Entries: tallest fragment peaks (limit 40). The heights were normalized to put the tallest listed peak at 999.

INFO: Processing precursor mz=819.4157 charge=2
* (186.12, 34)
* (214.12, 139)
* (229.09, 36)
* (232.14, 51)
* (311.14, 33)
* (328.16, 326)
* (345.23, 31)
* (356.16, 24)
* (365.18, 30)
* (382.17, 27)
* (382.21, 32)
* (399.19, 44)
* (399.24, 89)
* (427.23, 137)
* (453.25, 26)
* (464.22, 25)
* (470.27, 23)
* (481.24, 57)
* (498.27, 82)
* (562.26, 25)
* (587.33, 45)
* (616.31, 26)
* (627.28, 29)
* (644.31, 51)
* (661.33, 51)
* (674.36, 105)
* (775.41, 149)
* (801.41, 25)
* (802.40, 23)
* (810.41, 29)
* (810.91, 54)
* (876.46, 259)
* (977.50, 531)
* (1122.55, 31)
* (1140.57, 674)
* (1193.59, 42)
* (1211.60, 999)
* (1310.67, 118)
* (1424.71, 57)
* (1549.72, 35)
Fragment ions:
m/z 232.14: y2
m/z 345.23: y3
m/z 587.33: y5
m/z 674.36: y6
m/z 775.41: y7
m/z 876.46: y8
m/z 977.50: y9
m/z 1140.57: y10
m/z 1211.60: y11
m/z 1310.67: y12
m/z 1424.71: y13
m/z 214.12: b2
m/z 328.16: b3
m/z 427.23: b4
m/z 498.27: b5
m/z 661.33: b6
m/z 1122.55: y10-H2O
m/z 1193.59: y11-H2O
m/z 311.14: b3-NH3
m/z 481.24: b5-NH3
m/z 644.31: b6-NH3
m/z 186.12: a2
m/z 399.24: a4
m/z 470.27: a5
m/z 810.41: precursor-H2O++
m/z 810.91: precursor-NH3++
m/z 229.09: int NN
Potential peptides: {"VNNVAYTTTSNQLGR": "99%"}
Mods: none; Explained intensity: 92%; Backbone bonds with an ion: 11 of 14; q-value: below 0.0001; Source protein: cytochrome-c oxidase (ctaC2, A0A0D8FR91); Protein positions: 214-228; Order not shown by the fragments: V1-N2, N11-Q12, G14-R15

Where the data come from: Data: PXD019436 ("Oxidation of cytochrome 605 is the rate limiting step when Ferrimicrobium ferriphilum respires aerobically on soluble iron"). Derived from Ferrimicrobium acidiphilum DSM 19497. Recorded for this sample: strain: DSM 19497; material: cells. Proteins were proteolysed with trypsin. The fragmentation method was HCD, and the measurements were made on Orbitrap Fusion.